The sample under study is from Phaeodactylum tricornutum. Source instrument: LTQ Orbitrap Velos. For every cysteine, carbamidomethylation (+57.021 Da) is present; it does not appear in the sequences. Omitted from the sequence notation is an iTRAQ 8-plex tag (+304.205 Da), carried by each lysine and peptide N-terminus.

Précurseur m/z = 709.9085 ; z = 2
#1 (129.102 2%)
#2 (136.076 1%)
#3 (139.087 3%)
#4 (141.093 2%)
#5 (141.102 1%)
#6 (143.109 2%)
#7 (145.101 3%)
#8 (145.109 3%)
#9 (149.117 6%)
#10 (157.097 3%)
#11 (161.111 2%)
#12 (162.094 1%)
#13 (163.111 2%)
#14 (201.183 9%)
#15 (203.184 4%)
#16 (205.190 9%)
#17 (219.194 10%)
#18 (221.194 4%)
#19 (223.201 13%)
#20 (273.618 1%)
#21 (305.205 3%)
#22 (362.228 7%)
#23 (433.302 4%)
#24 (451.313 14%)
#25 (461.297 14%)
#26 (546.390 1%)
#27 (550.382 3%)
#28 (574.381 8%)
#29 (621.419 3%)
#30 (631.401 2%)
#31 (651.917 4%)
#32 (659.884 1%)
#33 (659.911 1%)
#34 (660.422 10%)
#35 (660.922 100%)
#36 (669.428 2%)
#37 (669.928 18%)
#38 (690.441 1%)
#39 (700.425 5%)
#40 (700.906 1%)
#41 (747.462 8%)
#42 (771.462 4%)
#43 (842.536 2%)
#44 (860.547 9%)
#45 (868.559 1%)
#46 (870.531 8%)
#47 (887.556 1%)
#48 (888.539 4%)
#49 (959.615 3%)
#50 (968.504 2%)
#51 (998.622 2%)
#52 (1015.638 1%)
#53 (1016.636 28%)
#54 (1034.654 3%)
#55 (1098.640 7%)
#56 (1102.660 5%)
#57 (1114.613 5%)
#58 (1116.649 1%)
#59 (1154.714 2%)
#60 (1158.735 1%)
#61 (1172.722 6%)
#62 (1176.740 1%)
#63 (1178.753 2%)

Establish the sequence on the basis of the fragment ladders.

For precursor m/z 709.9085 and charge 2+: neutral mass 1417.802 Da.

Beginning at water plus a proton (19.018), read the y ions from the C-terminus:
y1 451.313: +432.295 = K(+304.21)
y2 550.382: +99.069 = V
y3 621.419: +71.037 = A
The last y ion falls 797.39 short of MH+, which corresponds to a stretch that the mass alone does not identify

b series, read from the N-terminus, beginning at a proton (1.007):
b1 362.228: +361.221 = G with the terminal +304.21
b2 461.297: +99.069 = V
b3 574.381: +113.084 = L/I
b4 631.401: +57.020 = G
b? 968.504: +337.103 = a stretch that the mass alone does not identify
(MH+ - H2O) less the final b ion: 432.30 = K(+304.21)

Between the cleavages of b 631.401 and y 621.419, by the precursor mass: 167.00 = S(+79.97)

Match: GVLGS[Phospho]AVK, calculated mass 1417.816 Da. Telling L from I takes more than these masses.

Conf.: 99%
What each peak is: cleaved tag = 305.205, b1 = 362.228, a2 = 433.302, y1 = 451.313, b2 = 461.297, a3 = 546.390, y2 = 550.382, b3 = 574.381, y3 = 621.419, b4 = 631.401, precursor-H3PO4^2 = 660.922, y4-H3PO4 = 690.441, b5-H3PO4 = 700.425, precursor-H2O^2 = 700.906, y5-H3PO4 = 747.462, b6-H3PO4 = 771.462, y6-H3PO4 = 860.547, b7-H3PO4 = 870.531, y7-H3PO4 = 959.615, b7 = 968.504